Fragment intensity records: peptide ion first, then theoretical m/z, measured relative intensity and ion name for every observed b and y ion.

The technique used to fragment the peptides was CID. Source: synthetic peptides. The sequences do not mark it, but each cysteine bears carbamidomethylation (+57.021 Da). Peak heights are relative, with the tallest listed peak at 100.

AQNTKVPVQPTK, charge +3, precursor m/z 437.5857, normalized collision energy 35
<peaks>
Masse 335.200 Int. 100 <y6++>
Masse 669.393 Int. 71 <y6>
Masse 556.327 Int. 55 <y10++>
Masse 642.357 Int. 25 <b6>
Masse 321.682 Int. 24 <b6++>
Masse 200.103 Int. 15 <b2>
Masse 419.743 Int. 11 <b8++>
Masse 473.272 Int. 8 <y4>
Masse 345.213 Int. 7 <y3>
Masse 384.734 Int. 6 <y7++>
Masse 543.289 Int. 6 <b5>
Masse 572.340 Int. 6 <y5>
Masse 370.208 Int. 4 <b7++>
Masse 415.194 Int. 4 <b4>
Masse 314.146 Int. 3 <b3>
Masse 272.148 Int. 2 <b5++>
Masse 582.822 Int. 2 <b11++>
Masse 768.461 Int. 2 <y7>
Masse 483.772 Int. 1 <b9++>
Masse 499.306 Int. 1 <y9++>
</peaks>

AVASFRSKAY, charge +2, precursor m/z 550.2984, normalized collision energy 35
<peaks>
Masse 459.761 Int. 100 <b9++>
Masse 465.246 Int. 89 <y8++>
Masse 929.484 Int. 63 <y8>
Masse 468.245 Int. 39 <y4>
Masse 847.478 Int. 36 <b8>
Masse 858.447 Int. 30 <y7>
Masse 429.727 Int. 24 <y7++>
Masse 514.780 Int. 20 <y9++>
Masse 171.113 Int. 16 <b2>
Masse 771.415 Int. 16 <y6>
Masse 253.118 Int. 15 <y2>
Masse 182.081 Int. 10 <y1>
Masse 624.346 Int. 9 <y5>
Masse 632.352 Int. 9 <b6>
Masse 424.243 Int. 7 <b8++>
Masse 242.150 Int. 6 <b3>
Masse 918.516 Int. 6 <b9>
Masse 719.383 Int. 4 <b7>
Masse 329.182 Int. 3 <b4>
Masse 381.213 Int. 3 <y3>
Masse 386.211 Int. 1 <y6++>
Masse 476.250 Int. 1 <b5>
</peaks>

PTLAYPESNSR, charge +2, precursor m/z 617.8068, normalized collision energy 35
<peaks>
Masse 689.321 Int. 100 <y6>
Masse 852.385 Int. 39 <y7>
Masse 546.292 Int. 32 <b5>
Masse 923.422 Int. 18 <y8>
Masse 383.229 Int. 15 <b4>
Masse 518.757 Int. 15 <y9++>
Masse 1036.506 Int. 13 <y9>
Masse 312.192 Int. 6 <b3>
Masse 592.269 Int. 6 <y5>
Masse 199.108 Int. 3 <b2>
Masse 426.696 Int. 3 <y7++>
Masse 463.226 Int. 3 <y4>
Masse 462.215 Int. 2 <y8++>
Masse 569.280 Int. 2 <y10++>
Masse 772.388 Int. 2 <b7>
Masse 1137.553 Int. 2 <y10>
Masse 262.151 Int. 1 <y2>
Masse 345.164 Int. 1 <y6++>
Masse 376.194 Int. 1 <y3>
Masse 643.345 Int. 1 <b6>
Masse 859.420 Int. 1 <b8>
</peaks>

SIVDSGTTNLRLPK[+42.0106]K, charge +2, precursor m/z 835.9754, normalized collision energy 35
<peaks>
Masse 628.870 Int. 100 <y11++>
Masse 1257.680 Int. 60 <b12>
Masse 735.917 Int. 52 <y13++>
Masse 414.271 Int. 36 <y3>
Masse 683.456 Int. 28 <y5>
Masse 1144.596 Int. 28 <b11>
Masse 686.383 Int. 24 <y12++>
Masse 1169.700 Int. 24 <y10>
Masse 1011.631 Int. 23 <y8>
Masse 1371.759 Int. 23 <y12>
Masse 910.583 Int. 19 <y7>
Masse 1256.732 Int. 17 <y11>
Masse 527.355 Int. 16 <y4>
Masse 796.540 Int. 16 <y6>
Masse 1112.679 Int. 13 <y9>
Masse 1524.838 Int. 10 <b14>
Masse 415.219 Int. 7 <b4>
Masse 762.923 Int. 7 <b14++>
Masse 585.354 Int. 6 <y10++>
Masse 988.495 Int. 6 <b10>
Masse 1354.733 Int. 6 <b13>
Masse 1470.828 Int. 6 <y13>
Masse 677.870 Int. 5 <b13++>
Masse 317.218 Int. 4 <y2>
Masse 792.459 Int. 4 <y14++>
Masse 506.319 Int. 2 <y8++>
Masse 556.843 Int. 2 <y9++>
Masse 660.320 Int. 2 <b7>
Masse 300.192 Int. 1 <b3>
Masse 502.251 Int. 1 <b5>
Masse 559.272 Int. 1 <b6>
Masse 761.368 Int. 1 <b8>
Masse 875.411 Int. 1 <b9>
</peaks>

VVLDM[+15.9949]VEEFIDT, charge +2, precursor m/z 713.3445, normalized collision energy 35
<peaks>
Masse 1191.597 Int. 100 <b10>
Masse 673.359 Int. 95 <b6>
Masse 931.444 Int. 52 <b8>
Masse 1078.513 Int. 48 <b9>
Masse 624.288 Int. 38 <y5>
Masse 235.092 Int. 24 <y2>
Masse 495.245 Int. 24 <y4>
Masse 1306.624 Int. 24 <b11>
Masse 574.291 Int. 19 <b5>
Masse 802.401 Int. 19 <b7>
Masse 753.330 Int. 14 <y6>
Masse 852.399 Int. 14 <y7>
Masse 348.177 Int. 10 <y3>
Masse 427.255 Int. 10 <b4>
Masse 1114.461 Int. 10 <y9>
Masse 312.228 Int. 5 <b3>
</peaks>

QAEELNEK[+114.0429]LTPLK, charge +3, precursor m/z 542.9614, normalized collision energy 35
<peaks>
Masse 458.188 Int. 100 <b4>
Masse 357.250 Int. 95 <y3>
Masse 571.381 Int. 94 <y5>
Masse 585.348 Int. 57 <y9++>
Masse 528.806 Int. 51 <y8++>
Masse 407.263 Int. 46 <y6++>
Masse 714.391 Int. 40 <y11++>
Masse 471.785 Int. 36 <y7++>
Masse 649.869 Int. 25 <y10++>
Masse 813.519 Int. 20 <y6>
Masse 814.358 Int. 18 <b7>
Masse 740.886 Int. 11 <b12++>
Masse 684.344 Int. 7 <b11++>
Masse 635.817 Int. 6 <b10++>
Masse 749.909 Int. 6 <y12++>
Masse 942.562 Int. 6 <y7>
Masse 260.197 Int. 5 <y2>
Masse 685.315 Int. 5 <b6>
Masse 229.652 Int. 4 <y4++>
Masse 329.146 Int. 3 <b3>
Masse 528.751 Int. 3 <b8++>
Masse 200.103 Int. 2 <b2>
Masse 286.194 Int. 2 <y5++>
</peaks>